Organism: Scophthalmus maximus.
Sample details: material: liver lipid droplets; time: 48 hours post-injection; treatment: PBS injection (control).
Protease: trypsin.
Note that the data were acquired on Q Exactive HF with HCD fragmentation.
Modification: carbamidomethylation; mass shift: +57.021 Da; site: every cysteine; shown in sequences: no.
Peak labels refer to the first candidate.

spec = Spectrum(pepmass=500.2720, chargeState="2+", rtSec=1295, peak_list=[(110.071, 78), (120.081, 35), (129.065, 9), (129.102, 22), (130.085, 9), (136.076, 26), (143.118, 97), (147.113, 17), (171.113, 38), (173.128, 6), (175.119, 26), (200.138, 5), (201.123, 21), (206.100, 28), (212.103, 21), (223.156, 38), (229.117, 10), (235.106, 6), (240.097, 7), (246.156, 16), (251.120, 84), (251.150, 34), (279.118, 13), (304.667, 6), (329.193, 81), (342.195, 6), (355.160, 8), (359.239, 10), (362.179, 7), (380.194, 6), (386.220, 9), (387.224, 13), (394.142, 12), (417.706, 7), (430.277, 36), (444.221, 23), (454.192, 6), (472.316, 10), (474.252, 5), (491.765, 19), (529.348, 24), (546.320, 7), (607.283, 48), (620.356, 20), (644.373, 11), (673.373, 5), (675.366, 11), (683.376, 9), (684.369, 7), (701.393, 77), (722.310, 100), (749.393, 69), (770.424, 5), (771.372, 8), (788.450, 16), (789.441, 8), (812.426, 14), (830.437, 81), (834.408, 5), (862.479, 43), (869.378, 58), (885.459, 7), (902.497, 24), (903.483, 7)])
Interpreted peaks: y1 +R at 175.119, y5 at 620.356, y6 +E at 749.393, y7 +L at 862.479, b2 +HL at 251.150, b3 +E at 380.194, b3-18 at 362.179, a2 at 223.156, precursor-17^2 at 491.765, immonium H at 110.071, immonium F at 120.081
Likeliest peptide: HLEALFNR
Match confidence: very high
PTMs: none
Calculated mass: 998.5298 Da
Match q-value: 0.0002
Order not fixed by the main ion series: A4-N7
Looks chimeric with: GLEGDVAIAR/2 at m/z 500.77, with b2 at 171.113, y2 at 246.156, y3 at 359.239, y4 at 430.277, y5 at 529.348, y6 at 644.373, y7 at 701.393, y8 at 830.437